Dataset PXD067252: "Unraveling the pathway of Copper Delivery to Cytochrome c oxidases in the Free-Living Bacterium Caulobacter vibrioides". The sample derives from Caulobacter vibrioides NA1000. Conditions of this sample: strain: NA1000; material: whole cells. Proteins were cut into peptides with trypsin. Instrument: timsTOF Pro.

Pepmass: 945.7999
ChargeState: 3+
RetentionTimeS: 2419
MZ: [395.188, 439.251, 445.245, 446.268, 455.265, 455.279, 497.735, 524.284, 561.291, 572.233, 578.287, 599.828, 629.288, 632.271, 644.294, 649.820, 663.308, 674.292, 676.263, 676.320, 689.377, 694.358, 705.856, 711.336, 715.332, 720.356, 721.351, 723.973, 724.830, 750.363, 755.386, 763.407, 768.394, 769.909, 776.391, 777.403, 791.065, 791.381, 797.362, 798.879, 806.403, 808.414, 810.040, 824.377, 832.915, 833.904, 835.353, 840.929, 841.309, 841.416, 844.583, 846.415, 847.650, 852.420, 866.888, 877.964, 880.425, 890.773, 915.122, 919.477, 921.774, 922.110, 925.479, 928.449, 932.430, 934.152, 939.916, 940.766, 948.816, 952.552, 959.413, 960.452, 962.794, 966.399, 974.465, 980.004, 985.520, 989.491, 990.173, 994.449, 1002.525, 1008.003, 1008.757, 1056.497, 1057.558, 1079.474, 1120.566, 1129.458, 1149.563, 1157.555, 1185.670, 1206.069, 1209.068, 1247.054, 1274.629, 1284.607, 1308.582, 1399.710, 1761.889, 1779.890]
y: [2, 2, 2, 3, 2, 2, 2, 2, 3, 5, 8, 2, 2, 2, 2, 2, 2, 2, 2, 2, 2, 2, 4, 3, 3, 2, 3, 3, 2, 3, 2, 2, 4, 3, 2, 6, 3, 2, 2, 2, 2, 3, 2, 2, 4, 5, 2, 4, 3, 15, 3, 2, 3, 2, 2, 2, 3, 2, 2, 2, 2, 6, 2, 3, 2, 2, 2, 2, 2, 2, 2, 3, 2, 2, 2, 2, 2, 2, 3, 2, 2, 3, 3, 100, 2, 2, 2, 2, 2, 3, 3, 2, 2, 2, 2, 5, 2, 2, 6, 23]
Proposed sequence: ATHLGVDANDPYAILEVPPDADDATVR (highly likely)
Mods: none
Molecular formula: C123H191N33O44
Calculated mass: 2834.3723 Da
Precursor error: +2.0 ppm
Share of listed intensity explained: 44%
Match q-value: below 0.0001
Species: Caulobacter vibrioides
Precursor neutral mass: 2834.378 Da
Order not shown by the fragments: A1-D7, A8-D10, P11-A13, P18-A21, A24-R27
Interpreted peaks: int PYAI 445.245; y4 446.268; b10^2 497.735; y5 561.291; y11^2 578.287; b13^2 663.308; y6 676.320; b7 694.358; b14-NH3^2 711.336; b15^2 776.391; b16^2 840.929; b10 994.449; y10 1056.497; y12 1284.607; b13-NH3 1308.582; b17-H2O 1761.889; b17 1779.890